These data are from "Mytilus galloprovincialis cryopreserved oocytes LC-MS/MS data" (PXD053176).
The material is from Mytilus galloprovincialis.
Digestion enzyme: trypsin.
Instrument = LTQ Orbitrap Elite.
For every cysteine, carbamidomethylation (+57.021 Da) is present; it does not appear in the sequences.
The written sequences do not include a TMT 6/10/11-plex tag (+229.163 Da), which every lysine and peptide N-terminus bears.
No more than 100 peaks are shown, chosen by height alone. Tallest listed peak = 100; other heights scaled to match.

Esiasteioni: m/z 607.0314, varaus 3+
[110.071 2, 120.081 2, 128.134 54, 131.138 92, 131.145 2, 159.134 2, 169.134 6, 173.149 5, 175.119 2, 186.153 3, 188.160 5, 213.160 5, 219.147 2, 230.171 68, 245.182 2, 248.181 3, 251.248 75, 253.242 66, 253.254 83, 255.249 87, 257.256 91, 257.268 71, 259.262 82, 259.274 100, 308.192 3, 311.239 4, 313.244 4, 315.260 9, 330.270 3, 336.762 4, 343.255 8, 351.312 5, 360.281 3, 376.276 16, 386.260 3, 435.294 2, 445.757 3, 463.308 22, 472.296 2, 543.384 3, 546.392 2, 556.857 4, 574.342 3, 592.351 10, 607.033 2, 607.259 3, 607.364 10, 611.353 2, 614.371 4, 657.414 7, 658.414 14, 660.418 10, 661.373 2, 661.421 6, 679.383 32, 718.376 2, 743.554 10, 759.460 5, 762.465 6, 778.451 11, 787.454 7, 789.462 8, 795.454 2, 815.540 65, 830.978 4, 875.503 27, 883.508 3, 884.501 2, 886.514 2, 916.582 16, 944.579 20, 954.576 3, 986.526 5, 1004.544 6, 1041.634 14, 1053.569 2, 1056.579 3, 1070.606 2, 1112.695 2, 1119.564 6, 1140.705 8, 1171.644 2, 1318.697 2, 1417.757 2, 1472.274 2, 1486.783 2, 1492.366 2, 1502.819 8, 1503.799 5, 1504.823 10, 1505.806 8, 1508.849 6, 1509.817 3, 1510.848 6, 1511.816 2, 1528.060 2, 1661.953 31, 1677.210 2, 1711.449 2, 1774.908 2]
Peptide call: LKDEPVSESK
Conf.: secure
Also possible: nothing close
Modified residues: only the fixed ones | Chemical formula: C72[13C]12H142N15[15N]3O25 | Calculated mass: 1818.0707 Da | Mass error: +0.9 ppm | Cleavages seen: 9 of 9 | From protein: Myosin VII (MGAL_10B076755, A0A8B6H951) | Observed mass: 1818.072 Da | Residues the ladder does not order: none
Ions assigned: 128.134 is reporter, 131.138 is reporter, 131.145 is reporter, 230.171 is whole tag, 315.260 is a1, 343.255 is b1, 376.276 is y1, 463.308 is y2, 574.342 is y3-H2O, 592.351 is y3, 607.033 is p(3+), 614.371 is b7(2+), 661.373 is y4-H2O, 679.383 is y4, 778.451 is y5, 815.540 is b3, 875.503 is y6, 916.582 is a4, 944.579 is b4, 986.526 is y7-H2O, 1004.544 is y7, 1041.634 is b5, 1119.564 is y8, 1140.705 is b6